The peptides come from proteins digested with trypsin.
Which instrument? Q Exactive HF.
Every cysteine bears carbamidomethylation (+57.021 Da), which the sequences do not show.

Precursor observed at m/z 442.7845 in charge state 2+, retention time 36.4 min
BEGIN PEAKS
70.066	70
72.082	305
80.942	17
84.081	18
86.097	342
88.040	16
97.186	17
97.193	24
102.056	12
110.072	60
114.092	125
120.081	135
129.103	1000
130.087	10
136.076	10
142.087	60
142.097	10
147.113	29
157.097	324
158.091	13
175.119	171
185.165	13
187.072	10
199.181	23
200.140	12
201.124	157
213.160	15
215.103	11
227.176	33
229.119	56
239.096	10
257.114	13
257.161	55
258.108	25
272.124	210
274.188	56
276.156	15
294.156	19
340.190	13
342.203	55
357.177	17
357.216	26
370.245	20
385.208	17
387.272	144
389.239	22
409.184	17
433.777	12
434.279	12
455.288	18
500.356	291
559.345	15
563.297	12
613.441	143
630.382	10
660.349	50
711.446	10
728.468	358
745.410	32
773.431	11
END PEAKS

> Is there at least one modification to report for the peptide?
None to report.

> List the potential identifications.
GVDILIVR
Probability correct: 0.99
Not ruled out: none

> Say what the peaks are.
175.119: y1, 274.188: y2, 387.272: y3, 500.356: y4, 613.441: y5, 728.468: y6, 157.097: b2, 272.124: b3, 385.208: b4, 158.091: y1-17, 257.161: y2-17, 370.245: y3-17, 711.446: y6-17, 129.103: a2, 357.216: a4, 433.777: p-18^2, 185.165: IV-28 internal, 199.181: IL-28 internal, 201.124: DI-28 internal, 213.160: IV internal, 215.103: VD internal, 227.176: IL internal, 229.119: DI internal, 342.203: DIL internal, 455.288: DILI internal, 72.082: immonium V, 86.097: immonium L/I, 88.040: immonium D, 434.279: p-18^2 13C

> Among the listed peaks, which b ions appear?
b2, b3 and b4.

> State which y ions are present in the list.
y1, y2, y3, y4, y5 and y6.

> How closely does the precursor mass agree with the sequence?
Computed m/z 442.7818, giving +6.0 ppm error.